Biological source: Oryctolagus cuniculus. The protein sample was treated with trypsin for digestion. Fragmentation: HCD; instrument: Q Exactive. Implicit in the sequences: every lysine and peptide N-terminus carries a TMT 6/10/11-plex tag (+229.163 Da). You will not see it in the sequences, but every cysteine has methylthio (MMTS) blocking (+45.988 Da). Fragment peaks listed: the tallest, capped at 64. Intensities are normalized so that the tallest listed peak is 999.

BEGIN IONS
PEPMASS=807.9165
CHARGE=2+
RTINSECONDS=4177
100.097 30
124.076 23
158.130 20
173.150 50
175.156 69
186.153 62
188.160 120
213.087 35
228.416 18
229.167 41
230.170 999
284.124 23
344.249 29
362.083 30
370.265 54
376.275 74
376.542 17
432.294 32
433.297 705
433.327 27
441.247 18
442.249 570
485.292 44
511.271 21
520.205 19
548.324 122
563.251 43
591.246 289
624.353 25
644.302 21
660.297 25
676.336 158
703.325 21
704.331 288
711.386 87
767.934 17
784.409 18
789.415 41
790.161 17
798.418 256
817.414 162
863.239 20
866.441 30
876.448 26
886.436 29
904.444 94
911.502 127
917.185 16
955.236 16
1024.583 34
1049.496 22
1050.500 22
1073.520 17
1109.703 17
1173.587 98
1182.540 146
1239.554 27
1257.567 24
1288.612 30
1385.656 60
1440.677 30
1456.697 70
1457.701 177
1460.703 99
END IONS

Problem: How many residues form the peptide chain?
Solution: It has 10 residues.

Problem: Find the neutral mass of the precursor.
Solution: Applying (m/z − 1.00728) × 2 yields 1613.818 Da.

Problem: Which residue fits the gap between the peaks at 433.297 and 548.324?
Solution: They sit 115.027 apart, and that matches aspartate (D) (residue mass 115.027).

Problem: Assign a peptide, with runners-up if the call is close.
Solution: PDCIISYDGK
Assignment confidence: very strong, 99%

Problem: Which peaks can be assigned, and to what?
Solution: 376.275 -> y1, 433.297 -> y2, 548.324 -> y3, 711.386 -> y4, 798.418 -> y5, 911.502 -> y6, 1024.583 -> y7, 1173.587 -> y8, 1288.612 -> y9, 442.249 -> b2, 591.246 -> b3, 704.331 -> b4, 817.414 -> b5, 904.444 -> b6, 1182.540 -> b8, 1239.554 -> b9, 886.436 -> b6-H2O, 1049.496 -> b7-H2O, 563.251 -> a3, 676.336 -> a4, 789.415 -> a5, 876.448 -> a6, 230.170 -> tag ion, 1050.500 -> b7-H2O+i

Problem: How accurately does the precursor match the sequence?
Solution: Compared with the calculated m/z (807.9172), the error amounts to -0.9 ppm.

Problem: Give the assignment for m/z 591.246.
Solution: The peak at m/z 591.246 comes from b3, that is, the first 3 residues (PDC), charge 1+.

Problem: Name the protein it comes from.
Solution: Fatty acid binding protein 5 (FABP5, G1SZ91), residues 7 to 16.

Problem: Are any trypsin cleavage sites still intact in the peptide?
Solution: Missed sites: 0.